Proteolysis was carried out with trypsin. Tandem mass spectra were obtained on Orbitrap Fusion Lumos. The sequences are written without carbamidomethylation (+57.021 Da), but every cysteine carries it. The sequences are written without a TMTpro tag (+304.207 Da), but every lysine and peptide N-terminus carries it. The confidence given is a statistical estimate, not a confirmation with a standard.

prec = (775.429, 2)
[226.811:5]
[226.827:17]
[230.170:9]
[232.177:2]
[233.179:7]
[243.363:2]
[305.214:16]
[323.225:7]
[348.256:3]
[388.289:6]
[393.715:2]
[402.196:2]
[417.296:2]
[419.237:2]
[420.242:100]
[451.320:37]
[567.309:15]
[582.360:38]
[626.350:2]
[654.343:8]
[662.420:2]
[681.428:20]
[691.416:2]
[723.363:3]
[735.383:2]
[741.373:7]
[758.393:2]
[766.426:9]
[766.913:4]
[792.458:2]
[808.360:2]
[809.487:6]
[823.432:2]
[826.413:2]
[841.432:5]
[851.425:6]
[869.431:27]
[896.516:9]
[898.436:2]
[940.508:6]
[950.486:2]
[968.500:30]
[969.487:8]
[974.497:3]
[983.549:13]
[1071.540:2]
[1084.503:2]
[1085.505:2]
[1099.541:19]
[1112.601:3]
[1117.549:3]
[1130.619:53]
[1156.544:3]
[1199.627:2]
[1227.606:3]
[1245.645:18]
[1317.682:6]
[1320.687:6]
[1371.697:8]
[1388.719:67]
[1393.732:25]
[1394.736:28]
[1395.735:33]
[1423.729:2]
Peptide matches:
#1 N(deam)FSSQVMK (confidence 99%)
Modifications: deamidation on N1 | Chemical formula: C56[13C]14H114N12[15N]4O20S | Theoretical neutral mass: 1548.8467 Da | Cleavages seen: 7 of 7 | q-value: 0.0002 | From protein: Small ribosomal subunit protein bS20 (rpsT, Q6MMZ9) | Taxon: Bdellovibrio bacteriovorus | Measured neutral mass: 1548.843 Da | Residues whose order the peaks leave open: none
Peak annotations: b1 at 420.24; y7 at 1130.62; y2 at 582.36; y1 at 451.32; b6 at 968.50; b5 at 869.43; y3 at 681.43; b7 at 1099.54; intact tag at 305.21; b2 at 567.31; y6 at 983.55; parent-H2O 2+ at 766.43; y5 at 896.52; b3 at 654.34; b4 at 741.37; a6 at 940.51; y4 at 809.49; b5-H2O at 851.43; a5 at 841.43; parent-NH3 2+ at 766.91; b4-H2O at 723.36; y7-H2O at 1112.60; y4-NH3 at 792.46; a7 at 1071.54; a3 at 626.35; int. SSQV at 402.20; b6-H2O at 950.49